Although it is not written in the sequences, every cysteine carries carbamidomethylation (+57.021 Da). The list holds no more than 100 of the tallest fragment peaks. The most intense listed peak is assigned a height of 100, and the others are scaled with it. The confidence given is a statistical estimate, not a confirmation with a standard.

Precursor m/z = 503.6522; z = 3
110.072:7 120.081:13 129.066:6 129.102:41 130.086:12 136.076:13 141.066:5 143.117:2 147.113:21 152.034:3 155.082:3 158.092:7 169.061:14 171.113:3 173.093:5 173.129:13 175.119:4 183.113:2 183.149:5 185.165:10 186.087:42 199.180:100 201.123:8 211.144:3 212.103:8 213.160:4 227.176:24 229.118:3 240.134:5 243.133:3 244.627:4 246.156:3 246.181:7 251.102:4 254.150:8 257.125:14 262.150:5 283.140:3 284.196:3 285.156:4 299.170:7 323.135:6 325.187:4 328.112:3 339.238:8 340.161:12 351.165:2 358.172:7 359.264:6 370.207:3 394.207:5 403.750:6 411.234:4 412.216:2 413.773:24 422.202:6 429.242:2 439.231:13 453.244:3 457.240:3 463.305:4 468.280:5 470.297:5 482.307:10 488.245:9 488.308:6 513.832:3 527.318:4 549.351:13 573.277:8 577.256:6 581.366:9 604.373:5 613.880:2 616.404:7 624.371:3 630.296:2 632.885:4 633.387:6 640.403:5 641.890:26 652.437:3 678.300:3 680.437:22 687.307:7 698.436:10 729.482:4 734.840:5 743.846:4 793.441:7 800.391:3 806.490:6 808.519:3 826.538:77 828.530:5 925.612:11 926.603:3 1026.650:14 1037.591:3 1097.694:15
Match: LLGQATVPLKELVK
How sure: 0.99
Molecular formula: C70H125N17O19
Precursor mass error: +0.7 ppm
Explained intensity: 69%
Source protein: C2 domain-containing protein (NEMVEDRAFT_v1g212291, A7SHB9)
Taxon: Nematostella vectensis
Observed mass: 1507.935 Da
Ion assignments: 129.102 [y1-H2O], 130.086 [y1-NH3], 143.117 [int(LG-CO)], 147.113 [y1], 155.082 [int(AT-H2O)], 158.092 [int(GQ-CO)], 171.113 [int(LG)], 173.093 [int(AT)], 173.129 [int(TV-CO)], 183.113 [int(TV-H2O)], 183.149 [int(PL-CO)], 185.165 [int(LV-CO)], 186.087 [int(GQ)], 199.180 [a2], 201.123 [int(TV)], 211.144 [int(PL)], 213.160 [int(LV)], 227.176 [b2], 243.133 [int(EL)], 246.181 [y2], 257.125 [int(GQA)], 284.196 [b3], 299.170 [int(LGQ)], 339.238 [int(PLK)], 358.172 [int(GQAT)], 359.264 [y3], 370.207 [int(LGQA)], 413.773 [y7(2+)], 463.305 [y8(2+)], 468.280 [int(PLKE)], 470.297 [y4-H2O], 488.308 [y4], 513.832 [y9(2+)], 549.351 [y10(2+)], 581.366 [int(PLKEL)], 604.373 [y11-H2O(2+)], 616.404 [y5], 632.885 [y12-H2O(2+)], 641.890 [y12(2+)], 680.437 [int(PLKELV)], 698.436 [y13(2+)], 729.482 [y6], 826.538 [y7], 925.612 [y8], 1026.650 [y9], 1097.694 [y10]

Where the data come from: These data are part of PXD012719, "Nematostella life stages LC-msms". Organism of origin: Nematostella vectensis. The proteins were cleaved with trypsin. Spectra from Q Exactive, fragmentation method HCD.